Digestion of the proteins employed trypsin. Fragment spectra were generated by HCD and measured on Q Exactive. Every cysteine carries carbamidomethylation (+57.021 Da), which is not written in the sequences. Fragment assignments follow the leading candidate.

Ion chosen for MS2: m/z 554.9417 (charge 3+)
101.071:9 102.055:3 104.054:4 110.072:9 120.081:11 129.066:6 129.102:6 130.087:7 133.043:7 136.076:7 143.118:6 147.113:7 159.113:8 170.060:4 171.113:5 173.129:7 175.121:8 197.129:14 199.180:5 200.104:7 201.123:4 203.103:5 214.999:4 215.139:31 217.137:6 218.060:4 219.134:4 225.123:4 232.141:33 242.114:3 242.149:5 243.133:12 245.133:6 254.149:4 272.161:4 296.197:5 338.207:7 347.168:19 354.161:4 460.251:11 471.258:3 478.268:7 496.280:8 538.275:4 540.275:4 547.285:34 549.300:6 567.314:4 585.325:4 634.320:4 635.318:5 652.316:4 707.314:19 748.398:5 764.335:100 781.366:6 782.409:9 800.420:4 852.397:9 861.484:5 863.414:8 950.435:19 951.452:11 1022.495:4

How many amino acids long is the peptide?
16 residues.

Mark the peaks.
175.121 -> y1, 232.141 -> y2, 347.168 -> y3, 460.251 -> y4, 547.285 -> y5, 707.314 -> y6, 354.161 -> y6^2, 764.335 -> y7, 863.414 -> y8, 950.435 -> y9, 243.133 -> b2, 585.325 -> b6, 800.420 -> b8, 225.123 -> b2-H2O, 338.207 -> b3-H2O, 496.280 -> b5-H2O, 567.314 -> b6-H2O, 782.409 -> b8-H2O, 102.055 -> a1, 215.139 -> a2, 143.118 -> internal-LG-CO, 171.113 -> internal-LG, 173.129 -> internal-SI-CO, 200.104 -> internal-AQ, 201.123 -> internal-SI, 218.060 -> internal-GC, 254.149 -> internal-LGT-H2O, 272.161 -> internal-LGT, 101.071 -> imm(Q), 133.043 -> imm(C(cam))

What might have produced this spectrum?
EILGTAQSVGCSIDGR - 99%